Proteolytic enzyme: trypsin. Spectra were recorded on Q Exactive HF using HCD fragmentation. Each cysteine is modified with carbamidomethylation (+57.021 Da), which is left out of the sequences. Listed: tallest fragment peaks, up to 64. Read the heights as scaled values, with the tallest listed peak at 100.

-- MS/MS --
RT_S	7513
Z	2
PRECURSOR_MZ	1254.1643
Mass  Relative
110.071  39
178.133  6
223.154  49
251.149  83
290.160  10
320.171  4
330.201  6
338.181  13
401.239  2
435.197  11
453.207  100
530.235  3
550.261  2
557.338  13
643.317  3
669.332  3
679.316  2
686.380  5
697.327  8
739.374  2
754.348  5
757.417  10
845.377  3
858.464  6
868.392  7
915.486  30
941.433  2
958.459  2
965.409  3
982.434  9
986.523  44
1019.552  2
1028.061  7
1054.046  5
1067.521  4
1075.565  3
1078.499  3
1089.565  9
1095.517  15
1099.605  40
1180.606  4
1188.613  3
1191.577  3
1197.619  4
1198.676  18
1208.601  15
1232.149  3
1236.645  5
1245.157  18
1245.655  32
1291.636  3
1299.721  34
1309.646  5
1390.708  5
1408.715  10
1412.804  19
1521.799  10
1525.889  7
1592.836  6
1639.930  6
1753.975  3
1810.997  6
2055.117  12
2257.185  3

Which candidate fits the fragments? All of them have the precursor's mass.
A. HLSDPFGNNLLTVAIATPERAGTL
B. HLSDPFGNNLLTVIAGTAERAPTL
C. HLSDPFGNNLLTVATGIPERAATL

B
A count of matched b and y ions gives 26 for A, 36 for B and 25 for C.

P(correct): 99%
What each peak is:
- immonium H, 110.071
- a2, 223.154
- b2, 251.149
- b3-H2O, 320.171
- y3, 330.201
- b3, 338.181
- y4, 401.239
- b4-H2O, 435.197
- b4, 453.207
- internal PFGNN, 530.235
- b5, 550.261
- y5, 557.338
- internal PFGNNL, 643.317
- a6, 669.332
- b6-H2O, 679.316
- y6, 686.380
- b6, 697.327
- b7, 754.348
- y7, 757.417
- y8, 858.464
- b8, 868.392
- y9, 915.486
- b9-NH3, 965.409
- b9, 982.434
- y10, 986.523
- y20-NH3++, 1019.552
- y20++, 1028.061
- b20++, 1054.046
- a10, 1067.521
- b10-NH3, 1078.499
- b21++, 1089.565
- b10, 1095.517
- y11, 1099.605
- a11, 1180.606
- b23++, 1188.613
- b11-NH3, 1191.577
- y12, 1198.676
- b11, 1208.601
- parent-H2O++, 1245.157
- parent-NH3++, 1245.655
- b12-H2O, 1291.636
- y13, 1299.721
- b12, 1309.646
- b13-H2O, 1390.708
- b13, 1408.715
- y14, 1412.804
- b14, 1521.799
- y15, 1525.889
- b15, 1592.836
- y16, 1639.930
- y17, 1753.975
- y18, 1810.997
- y20, 2055.117
- y22, 2257.185